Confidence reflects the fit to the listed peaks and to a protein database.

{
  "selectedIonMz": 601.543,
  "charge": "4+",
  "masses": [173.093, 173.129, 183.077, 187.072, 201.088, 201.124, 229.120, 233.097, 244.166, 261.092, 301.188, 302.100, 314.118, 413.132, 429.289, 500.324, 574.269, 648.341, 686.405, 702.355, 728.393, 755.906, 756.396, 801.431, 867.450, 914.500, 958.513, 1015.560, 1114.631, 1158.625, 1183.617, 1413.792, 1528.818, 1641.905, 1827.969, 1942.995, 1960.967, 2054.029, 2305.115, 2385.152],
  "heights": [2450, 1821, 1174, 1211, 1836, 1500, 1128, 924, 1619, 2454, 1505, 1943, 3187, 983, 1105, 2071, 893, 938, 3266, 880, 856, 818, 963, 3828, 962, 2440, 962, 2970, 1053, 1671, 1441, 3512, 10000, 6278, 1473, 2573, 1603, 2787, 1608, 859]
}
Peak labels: y2 +PK 244.166 | y3 +K[Carbamidomethyl] 429.289 | y4 +A 500.324 | y5 +W 686.405 | y6 +D 801.431 | y8 +TL 1015.560 | y9 +V 1114.631 | y12 +GNK 1413.792 | y13 +D 1528.818 | y14 +I 1641.905 | y16 +GE 1827.969 | y17 +D 1942.995 | y17 3+ 648.341 | b2 +EA 201.088 | y13-H2O 2+ 755.906 | y13-NH3 2+ 756.396 | y18-H2O 2054.029 | b2-H2O 183.077 | b3-H2O 314.118 | a2 173.093 | internal-VT-CO 173.129 | internal-GE 187.072 | internal-VT 201.124 | internal-ID 229.120 | internal-ME-CO 233.097 | internal-ME 261.092 | internal-EDG 302.100
First choice: EAMEDGEIDGNKVTLDWAK[Carbamidomethyl]PK
P(correct): 65%
Other possibilities: EAMEDGEIDGNKVTLDWAKPK[Carbamidomethyl] [5%]
The fragments leave the site open.

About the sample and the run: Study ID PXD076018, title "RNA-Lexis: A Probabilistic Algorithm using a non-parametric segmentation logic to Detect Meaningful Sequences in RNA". The sample under study is from Homo sapiens. Protein digestion was performed with trypsin. Run on Orbitrap Exploris 480. Processing: isotope clusters collapsed and converted to charge 1; other peaks left as measured.